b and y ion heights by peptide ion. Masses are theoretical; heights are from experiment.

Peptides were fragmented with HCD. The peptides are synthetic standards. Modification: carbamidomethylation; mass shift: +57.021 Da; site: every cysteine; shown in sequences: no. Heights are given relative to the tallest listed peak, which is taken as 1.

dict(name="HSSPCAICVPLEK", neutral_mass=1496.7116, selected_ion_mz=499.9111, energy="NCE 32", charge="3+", moz=[486.2922, 640.2508, 745.3913, 569.2137, 585.3607, 312.1302, 858.4753, 276.1554, 285.1105, 753.3348, 225.0982, 320.6290, 929.5125, 373.1993, 389.2395, 147.1128, 243.6497, 409.1830, 913.3655, 205.0951], rel=[1.000, 0.510, 0.500, 0.220, 0.170, 0.120, 0.120, 0.110, 0.080, 0.080, 0.060, 0.050, 0.050, 0.040, 0.040, 0.030, 0.030, 0.030, 0.030, 0.020], assignment=["y4", "b6", "y6", "b5", "y5", "b3", "y7", "y2", "b5++", "b7", "b2", "b6++", "y8", "y6++", "y3", "y1", "y4++", "b4", "b8", "b4++"])

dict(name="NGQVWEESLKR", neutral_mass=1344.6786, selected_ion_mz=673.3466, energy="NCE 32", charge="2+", moz=[947.4945, 300.1302, 1046.5629, 761.4152, 632.3726, 175.1190, 399.1987, 616.3251, 503.3300, 172.0717, 474.2509, 523.7851, 587.8144, 303.2139, 416.2980, 585.2780, 1174.6215, 714.3206], rel=[1.000, 0.640, 0.450, 0.360, 0.200, 0.160, 0.150, 0.120, 0.110, 0.090, 0.070, 0.060, 0.050, 0.030, 0.030, 0.020, 0.020, 0.010], assignment=["y7", "b3", "y8", "y6", "y5", "y1", "b4", "y10++", "y4", "b2", "y7++", "y8++", "y9++", "y2", "y3", "b5", "y9", "b6"])

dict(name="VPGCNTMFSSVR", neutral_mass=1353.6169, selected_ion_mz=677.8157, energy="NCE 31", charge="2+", moz=[628.2816, 1158.5031, 941.4509, 595.3198, 726.3604, 827.4080, 448.2514, 1101.4816, 1255.5558, 175.1190, 197.1284, 361.2194, 551.2444, 254.1499, 414.1806], rel=[1.000, 0.320, 0.140, 0.130, 0.120, 0.120, 0.080, 0.080, 0.060, 0.050, 0.040, 0.020, 0.020, 0.010, 0.010], assignment=["y11++", "y10", "y8", "y5", "y6", "y7", "y4", "y9", "y11", "y1", "b2", "y3", "y9++", "b3", "b4"])

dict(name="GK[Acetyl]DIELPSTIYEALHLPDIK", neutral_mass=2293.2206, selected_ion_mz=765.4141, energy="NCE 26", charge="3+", moz=[798.9352, 343.1612, 1034.0541, 855.4772, 919.9985, 228.1343, 976.5406, 472.2766, 260.1969, 1198.6466, 1596.8632, 698.3719, 456.2453, 722.4196, 585.2878, 147.1128, 750.4089, 585.3607, 906.5407, 1035.5834, 656.3690], rel=[1.000, 0.450, 0.450, 0.410, 0.410, 0.300, 0.210, 0.170, 0.150, 0.140, 0.140, 0.100, 0.080, 0.070, 0.060, 0.050, 0.050, 0.030, 0.030, 0.030, 0.010], assignment=["y14++", "b3", "y18++", "y15++", "y16++", "b2", "y17++", "y4", "y2", "y10", "y14", "b6", "b4", "y6", "b5", "y1", "y13++", "y5", "y8", "y9", "y11++"])

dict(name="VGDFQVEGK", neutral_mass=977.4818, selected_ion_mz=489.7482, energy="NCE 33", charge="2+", moz=[879.4207, 147.1128, 822.3992, 707.3723, 432.2453, 204.1343, 157.0972, 333.1768, 272.1241, 560.3038, 547.2511], rel=[1.000, 0.560, 0.360, 0.340, 0.330, 0.310, 0.270, 0.270, 0.200, 0.160, 0.120], assignment=["y8", "y1", "y7", "y6", "y4", "y2", "b2", "y3", "b3", "y5", "b5"])

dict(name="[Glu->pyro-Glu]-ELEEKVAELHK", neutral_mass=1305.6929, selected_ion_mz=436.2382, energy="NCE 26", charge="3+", moz=[597.3355, 541.7957, 526.2984, 477.2744, 412.7531, 225.1234, 710.3719, 397.2558, 284.1717, 696.4039, 299.1714, 598.3377, 354.1660, 611.3035, 147.1128, 483.2086, 781.4091, 199.1315, 348.7056, 580.8010, 910.4517, 263.6528, 306.1554, 355.6896, 824.4988], rel=[1.000, 0.990, 0.700, 0.680, 0.510, 0.490, 0.490, 0.460, 0.300, 0.290, 0.270, 0.260, 0.230, 0.230, 0.190, 0.150, 0.140, 0.100, 0.090, 0.060, 0.060, 0.050, 0.040, 0.030, 0.020], assignment=["y5", "y9++", "y4", "y8++", "y7++", "b2", "b6", "y3", "y2", "y6", "y5++", "y10++", "b3", "b5", "y1", "b4", "b7", "y3++", "y6++", "b10++", "b8", "y4++", "b5++", "b6++", "y7"])